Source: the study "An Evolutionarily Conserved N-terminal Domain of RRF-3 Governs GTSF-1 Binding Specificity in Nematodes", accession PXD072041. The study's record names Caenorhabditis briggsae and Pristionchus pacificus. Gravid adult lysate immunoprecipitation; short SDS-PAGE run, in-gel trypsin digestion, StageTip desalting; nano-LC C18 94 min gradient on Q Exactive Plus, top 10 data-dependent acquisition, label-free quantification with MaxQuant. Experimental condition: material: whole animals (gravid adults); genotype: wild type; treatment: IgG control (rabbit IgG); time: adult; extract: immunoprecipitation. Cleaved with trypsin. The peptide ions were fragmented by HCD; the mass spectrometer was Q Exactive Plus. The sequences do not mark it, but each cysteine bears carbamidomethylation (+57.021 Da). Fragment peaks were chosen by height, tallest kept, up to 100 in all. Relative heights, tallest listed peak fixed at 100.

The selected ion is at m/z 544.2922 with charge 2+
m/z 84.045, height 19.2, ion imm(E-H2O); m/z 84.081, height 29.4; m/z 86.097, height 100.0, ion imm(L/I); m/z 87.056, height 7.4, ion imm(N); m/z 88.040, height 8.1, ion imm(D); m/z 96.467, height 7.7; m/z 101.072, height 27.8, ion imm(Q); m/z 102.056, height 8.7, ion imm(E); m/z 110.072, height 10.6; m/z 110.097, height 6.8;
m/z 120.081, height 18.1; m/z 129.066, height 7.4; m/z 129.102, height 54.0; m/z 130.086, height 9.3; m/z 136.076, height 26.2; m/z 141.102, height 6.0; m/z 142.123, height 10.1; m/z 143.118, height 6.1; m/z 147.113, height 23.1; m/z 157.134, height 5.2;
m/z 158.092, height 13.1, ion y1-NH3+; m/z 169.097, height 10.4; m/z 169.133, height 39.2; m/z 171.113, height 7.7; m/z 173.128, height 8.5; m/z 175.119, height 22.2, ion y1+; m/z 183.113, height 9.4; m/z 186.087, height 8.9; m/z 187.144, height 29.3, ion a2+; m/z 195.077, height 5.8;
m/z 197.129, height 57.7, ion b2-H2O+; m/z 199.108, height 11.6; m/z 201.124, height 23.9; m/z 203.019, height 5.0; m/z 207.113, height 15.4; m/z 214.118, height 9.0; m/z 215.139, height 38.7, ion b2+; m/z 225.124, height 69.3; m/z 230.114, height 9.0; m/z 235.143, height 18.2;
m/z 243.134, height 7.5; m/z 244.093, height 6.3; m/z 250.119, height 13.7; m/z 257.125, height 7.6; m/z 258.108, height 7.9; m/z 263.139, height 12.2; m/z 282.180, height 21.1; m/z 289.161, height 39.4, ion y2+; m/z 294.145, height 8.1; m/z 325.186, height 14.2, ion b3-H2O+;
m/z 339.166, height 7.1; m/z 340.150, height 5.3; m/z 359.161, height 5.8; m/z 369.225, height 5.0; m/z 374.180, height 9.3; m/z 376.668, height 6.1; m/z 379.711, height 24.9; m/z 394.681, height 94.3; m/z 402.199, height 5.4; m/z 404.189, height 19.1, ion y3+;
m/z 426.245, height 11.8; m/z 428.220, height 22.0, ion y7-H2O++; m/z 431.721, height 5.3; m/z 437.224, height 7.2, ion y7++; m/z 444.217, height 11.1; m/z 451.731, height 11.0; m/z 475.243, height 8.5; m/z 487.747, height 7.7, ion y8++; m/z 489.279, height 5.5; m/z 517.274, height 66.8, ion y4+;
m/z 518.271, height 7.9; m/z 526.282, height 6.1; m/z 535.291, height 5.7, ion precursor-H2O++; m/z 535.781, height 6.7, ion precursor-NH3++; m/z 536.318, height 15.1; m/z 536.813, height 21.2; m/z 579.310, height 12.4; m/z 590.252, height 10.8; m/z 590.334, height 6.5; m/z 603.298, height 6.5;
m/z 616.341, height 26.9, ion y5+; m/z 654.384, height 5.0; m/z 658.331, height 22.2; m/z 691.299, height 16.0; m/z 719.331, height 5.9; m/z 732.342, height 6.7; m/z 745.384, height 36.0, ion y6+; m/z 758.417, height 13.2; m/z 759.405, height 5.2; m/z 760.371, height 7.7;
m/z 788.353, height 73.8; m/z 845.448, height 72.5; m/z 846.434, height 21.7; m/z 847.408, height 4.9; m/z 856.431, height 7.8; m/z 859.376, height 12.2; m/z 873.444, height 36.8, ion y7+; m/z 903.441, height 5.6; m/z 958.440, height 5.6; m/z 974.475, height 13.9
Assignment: LTQEVLDNR, 99%
PTMs: none | Elemental formula: C45H78N14O17 | Theoretical neutral mass: 1086.5669 Da | Bonds covered: 8 of 8 | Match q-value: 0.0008 | Source protein: Cytochrome P450 (WBGene00118939, A0A454XVX9) | Order taken from the database: none